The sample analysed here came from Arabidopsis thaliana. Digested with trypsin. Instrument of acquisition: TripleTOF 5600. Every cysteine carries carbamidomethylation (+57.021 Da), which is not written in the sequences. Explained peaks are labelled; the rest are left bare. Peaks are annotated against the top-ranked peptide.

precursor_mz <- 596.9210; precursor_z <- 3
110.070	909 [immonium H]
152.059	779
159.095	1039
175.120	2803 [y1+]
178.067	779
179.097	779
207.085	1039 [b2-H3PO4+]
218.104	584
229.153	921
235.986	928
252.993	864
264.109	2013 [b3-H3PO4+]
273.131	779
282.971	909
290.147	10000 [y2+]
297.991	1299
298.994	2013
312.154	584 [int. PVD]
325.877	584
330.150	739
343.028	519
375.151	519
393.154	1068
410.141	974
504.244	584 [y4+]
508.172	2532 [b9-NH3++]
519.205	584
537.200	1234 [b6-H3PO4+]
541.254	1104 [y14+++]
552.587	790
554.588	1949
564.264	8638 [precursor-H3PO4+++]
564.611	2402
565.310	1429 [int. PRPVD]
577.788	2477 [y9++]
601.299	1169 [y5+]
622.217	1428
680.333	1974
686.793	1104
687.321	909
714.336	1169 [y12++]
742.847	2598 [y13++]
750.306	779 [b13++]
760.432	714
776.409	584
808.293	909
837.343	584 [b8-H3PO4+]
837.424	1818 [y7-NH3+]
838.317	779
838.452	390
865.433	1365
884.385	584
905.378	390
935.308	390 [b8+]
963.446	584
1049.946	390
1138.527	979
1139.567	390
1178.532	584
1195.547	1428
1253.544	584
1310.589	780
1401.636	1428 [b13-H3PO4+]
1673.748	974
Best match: S[+79.9663]HGTGDNWPRPVDDR, probability 0.99
Modified residues: phosphorylation on S1 | Calculated mass: 1787.7377 Da | Precursor error: +2.0 ppm | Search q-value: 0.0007 | Observed mass: 1787.741 Da